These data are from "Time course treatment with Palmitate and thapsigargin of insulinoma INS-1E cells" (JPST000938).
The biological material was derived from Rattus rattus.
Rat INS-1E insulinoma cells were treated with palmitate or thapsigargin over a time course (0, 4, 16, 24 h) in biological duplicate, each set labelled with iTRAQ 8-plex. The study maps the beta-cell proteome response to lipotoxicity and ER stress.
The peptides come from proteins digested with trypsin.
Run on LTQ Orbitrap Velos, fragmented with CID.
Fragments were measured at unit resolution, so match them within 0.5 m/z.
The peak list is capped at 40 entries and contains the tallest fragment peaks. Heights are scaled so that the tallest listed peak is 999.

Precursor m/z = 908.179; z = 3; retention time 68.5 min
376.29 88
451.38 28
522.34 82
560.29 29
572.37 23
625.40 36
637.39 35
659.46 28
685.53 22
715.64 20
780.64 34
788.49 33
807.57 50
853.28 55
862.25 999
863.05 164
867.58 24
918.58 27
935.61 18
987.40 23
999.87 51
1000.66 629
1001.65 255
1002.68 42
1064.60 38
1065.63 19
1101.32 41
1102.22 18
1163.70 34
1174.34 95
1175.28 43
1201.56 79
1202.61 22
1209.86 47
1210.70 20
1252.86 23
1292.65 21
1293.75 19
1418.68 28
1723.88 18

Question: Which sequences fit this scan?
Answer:
#1 (+304.21)-APVLSIDPPVHEVEQGIDAK(+304.21) (almost certain)

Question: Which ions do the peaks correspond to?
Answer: 376.29: b1, 451.38: y1, 522.34: y2, 572.37: b3, 637.39: y3, 685.53: b4, 715.64: y10^2+, 780.64: b12^2+, 807.57: y5, 862.25: y13^2+, 867.58: b6-H2O, 918.58: y6-NH3, 935.61: y6, 1000.66: b7, 1001.65: b7 13C, 1064.60: y7, 1065.63: y7 13C, 1101.32: b18^2+, 1163.70: y8, 1174.34: y19^2+, 1292.65: y9

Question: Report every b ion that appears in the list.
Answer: b1, b3, b4, b7, b12 and b18.